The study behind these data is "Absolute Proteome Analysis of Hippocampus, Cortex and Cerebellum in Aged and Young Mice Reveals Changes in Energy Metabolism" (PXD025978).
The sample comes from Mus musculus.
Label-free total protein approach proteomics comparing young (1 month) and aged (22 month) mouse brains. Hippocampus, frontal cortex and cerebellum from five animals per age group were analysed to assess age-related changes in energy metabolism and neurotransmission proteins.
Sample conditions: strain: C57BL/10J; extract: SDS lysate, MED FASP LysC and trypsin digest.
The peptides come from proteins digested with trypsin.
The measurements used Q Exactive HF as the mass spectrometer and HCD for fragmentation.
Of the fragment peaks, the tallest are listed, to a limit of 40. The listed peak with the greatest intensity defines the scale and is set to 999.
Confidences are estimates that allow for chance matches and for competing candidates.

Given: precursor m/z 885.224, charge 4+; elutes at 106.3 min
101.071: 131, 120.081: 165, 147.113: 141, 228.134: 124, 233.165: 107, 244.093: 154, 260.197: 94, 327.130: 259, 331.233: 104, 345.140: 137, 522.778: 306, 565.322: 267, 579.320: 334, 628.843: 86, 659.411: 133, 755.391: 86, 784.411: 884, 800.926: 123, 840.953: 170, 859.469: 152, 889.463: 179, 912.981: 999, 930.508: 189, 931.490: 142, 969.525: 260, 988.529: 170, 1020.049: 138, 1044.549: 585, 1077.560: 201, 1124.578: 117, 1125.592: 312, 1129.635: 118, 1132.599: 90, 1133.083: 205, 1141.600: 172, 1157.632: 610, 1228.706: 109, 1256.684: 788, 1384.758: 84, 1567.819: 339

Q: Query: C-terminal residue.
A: Lysine [K].

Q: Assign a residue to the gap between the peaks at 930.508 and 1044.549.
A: The separation is 114.041, consistent with asparagine (N) at residue mass 114.043.

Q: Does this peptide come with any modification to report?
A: No, there is none to report.

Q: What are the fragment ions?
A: y1 147.113; y2 260.197; y3 331.233; y6 659.411; y8 889.463; y9 988.529; y10 1125.592; y14 1567.819; y14(2+) 784.411; y15(2+) 840.953; y17(2+) 912.981; y18(2+) 969.525; y19(2+) 1020.049; y20(2+) 1077.560; y21(2+) 1141.600; b7 859.469; b8 930.508; b9 1044.549; b9(2+) 522.778; b10 1157.632; b10(2+) 579.320; b12 1384.758; b14(2+) 800.926; y21-17(2+) 1133.083; a2 233.165; a10 1129.635; int NL 228.134; int QD 244.093; int QDT-18 327.130; int QDT 345.140; Q immonium 101.071; F immonium 120.081

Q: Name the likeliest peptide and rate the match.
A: LFDVREVANLVQDTLGSLPTIMHVDDSLQAIK
How sure: high, 99%
Close rivals: none in contention

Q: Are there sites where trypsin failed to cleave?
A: 1, on the C-terminal side of R5.

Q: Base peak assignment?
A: m/z 912.981 is labelled y17(2+), which refers to the last 17 residues (GSLPTIMHVDDSLQAIK), charge 2+.

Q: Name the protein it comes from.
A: Dedicator of cytokinesis protein 4 (Dock4, P59764), residues 777 to 808.